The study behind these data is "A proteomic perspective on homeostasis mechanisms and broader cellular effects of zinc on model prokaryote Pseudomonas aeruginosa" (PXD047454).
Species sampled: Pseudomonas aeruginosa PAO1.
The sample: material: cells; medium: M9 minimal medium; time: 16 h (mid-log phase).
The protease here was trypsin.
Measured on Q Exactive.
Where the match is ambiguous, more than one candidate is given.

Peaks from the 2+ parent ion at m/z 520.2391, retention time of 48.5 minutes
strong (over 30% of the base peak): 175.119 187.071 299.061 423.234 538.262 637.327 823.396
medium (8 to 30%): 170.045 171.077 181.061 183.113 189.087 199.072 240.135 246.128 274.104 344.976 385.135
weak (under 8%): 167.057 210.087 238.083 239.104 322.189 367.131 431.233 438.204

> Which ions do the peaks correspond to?
y1 +R (175.119) | y2 +F (322.189) | y3 +T (423.234) | y4 +D (538.262) | y5 +V (637.327) | y7 +GE (823.396) | b3 +ESG (274.104) | b2-H2O (199.072) | b4-H2O (385.135) | a2 (189.087) | internal-GE (187.071)

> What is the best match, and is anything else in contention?
ESGEVDTFR
Conf.: 99%
Runners-up: none close

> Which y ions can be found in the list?
y1, y2, y3, y4, y5 and y7.